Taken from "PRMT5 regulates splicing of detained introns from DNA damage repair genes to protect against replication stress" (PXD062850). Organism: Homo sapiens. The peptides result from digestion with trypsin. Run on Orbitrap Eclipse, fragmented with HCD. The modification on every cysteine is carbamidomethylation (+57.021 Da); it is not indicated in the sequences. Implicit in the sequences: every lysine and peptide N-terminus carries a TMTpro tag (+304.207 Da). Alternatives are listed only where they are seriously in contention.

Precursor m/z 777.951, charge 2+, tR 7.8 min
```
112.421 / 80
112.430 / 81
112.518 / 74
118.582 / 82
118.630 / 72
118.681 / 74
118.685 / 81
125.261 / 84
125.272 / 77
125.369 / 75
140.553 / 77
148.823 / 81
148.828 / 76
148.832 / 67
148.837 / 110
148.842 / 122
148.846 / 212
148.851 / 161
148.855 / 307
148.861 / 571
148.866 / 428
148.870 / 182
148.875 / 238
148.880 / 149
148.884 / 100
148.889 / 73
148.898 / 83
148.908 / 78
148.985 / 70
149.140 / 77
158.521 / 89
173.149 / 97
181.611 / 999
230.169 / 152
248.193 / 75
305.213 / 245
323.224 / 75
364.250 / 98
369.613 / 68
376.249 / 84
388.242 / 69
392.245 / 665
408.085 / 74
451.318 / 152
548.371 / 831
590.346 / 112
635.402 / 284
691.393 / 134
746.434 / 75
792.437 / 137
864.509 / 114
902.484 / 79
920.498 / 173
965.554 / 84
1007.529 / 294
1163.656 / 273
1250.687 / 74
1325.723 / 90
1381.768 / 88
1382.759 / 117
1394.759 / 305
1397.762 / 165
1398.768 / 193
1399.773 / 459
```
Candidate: SPTTTQSPK
Confidence: confident
Could also be: n/a
Modified residues: only the fixed ones
Share of listed intensity explained: 34%
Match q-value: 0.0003
Source protein: E3 ubiquitin-protein ligase TRIP12 (TRIP12, Q14669)
Fragment assignments:
```
112.421 / 80 (?)
112.430 / 81 (?)
112.518 / 74 (?)
118.582 / 82 (?)
118.630 / 72 (?)
118.681 / 74 (?)
118.685 / 81 (?)
125.261 / 84 (?)
125.272 / 77 (?)
125.369 / 75 (?)
140.553 / 77 (?)
148.823 / 81 (?)
148.828 / 76 (?)
148.832 / 67 (?)
148.837 / 110 (?)
148.842 / 122 (?)
148.846 / 212 (?)
148.851 / 161 (?)
148.855 / 307 (?)
148.861 / 571 (?)
148.866 / 428 (?)
148.870 / 182 (?)
148.875 / 238 (?)
148.880 / 149 (?)
148.884 / 100 (?)
148.889 / 73 (?)
148.898 / 83 (?)
148.908 / 78 (?)
148.985 / 70 (?)
149.140 / 77 (?)
158.521 / 89 (?)
173.149 / 97 (?)
181.611 / 999 (?)
230.169 / 152 (?)
248.193 / 75 (?)
305.213 / 245 (intact tag)
323.224 / 75 (?)
364.250 / 98 (a1+)
369.613 / 68 (?)
376.249 / 84 (?)
388.242 / 69 (?)
392.245 / 665 (b1+)
408.085 / 74 (?)
451.318 / 152 (y1+)
548.371 / 831 (y2+)
590.346 / 112 (b3+)
635.402 / 284 (y3+)
691.393 / 134 (b4+)
746.434 / 75 (y4-NH3+)
792.437 / 137 (b5+)
864.509 / 114 (y5+)
902.484 / 79 (b6-H2O+)
920.498 / 173 (b6+)
965.554 / 84 (y6+)
1007.529 / 294 (b7+)
1163.656 / 273 (y8+)
1250.687 / 74 (?)
1325.723 / 90 (?)
1381.768 / 88 (?)
1382.759 / 117 (?)
1394.759 / 305 (?)
1397.762 / 165 (?)
1398.768 / 193 (?)
1399.773 / 459 (?)
```